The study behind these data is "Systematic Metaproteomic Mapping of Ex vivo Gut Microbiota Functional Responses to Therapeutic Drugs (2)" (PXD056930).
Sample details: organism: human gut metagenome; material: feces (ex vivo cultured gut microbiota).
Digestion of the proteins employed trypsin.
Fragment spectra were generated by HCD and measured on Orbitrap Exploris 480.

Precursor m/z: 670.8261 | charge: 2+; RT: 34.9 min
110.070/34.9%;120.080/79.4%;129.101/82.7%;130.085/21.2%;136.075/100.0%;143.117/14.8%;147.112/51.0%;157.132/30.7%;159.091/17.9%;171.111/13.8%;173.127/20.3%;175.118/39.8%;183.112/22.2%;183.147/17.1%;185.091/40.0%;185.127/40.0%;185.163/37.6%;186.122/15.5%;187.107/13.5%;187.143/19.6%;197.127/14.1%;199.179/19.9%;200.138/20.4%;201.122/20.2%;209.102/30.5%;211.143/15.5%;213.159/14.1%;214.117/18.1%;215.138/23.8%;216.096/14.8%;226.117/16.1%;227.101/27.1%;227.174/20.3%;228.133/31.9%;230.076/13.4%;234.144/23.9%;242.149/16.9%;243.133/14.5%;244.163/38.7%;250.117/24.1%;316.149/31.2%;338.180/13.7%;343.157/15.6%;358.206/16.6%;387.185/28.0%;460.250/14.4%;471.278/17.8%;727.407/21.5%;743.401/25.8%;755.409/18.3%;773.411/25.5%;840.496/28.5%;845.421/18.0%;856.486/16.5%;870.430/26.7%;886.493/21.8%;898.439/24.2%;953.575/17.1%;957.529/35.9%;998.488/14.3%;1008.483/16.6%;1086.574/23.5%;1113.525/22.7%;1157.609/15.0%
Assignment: INDQDGGFFLSK - secure
Precursor mass error: -2.4 ppm
Explained intensity: 25%
Cleavages seen: 6 of 11
Order taken from the database: I1-N2, G6-L10
Ions assigned: y1 (147.112); y2 (234.144); y7 (755.409); y8 (870.430); y9 (998.488); y10 (1113.525); b2 (228.133); b3 (343.157); y1-H2O (129.101); y1-NH3 (130.085); a2 (200.138); immonium F (120.080)
Apparently also in the isolation window: SDIALIQIQNPK, charge 2, m/z 670.38; its peaks: y2 (244.163); b3 (316.149); y3 (358.206); b4 (387.185); y6 (727.407); y8 (953.575)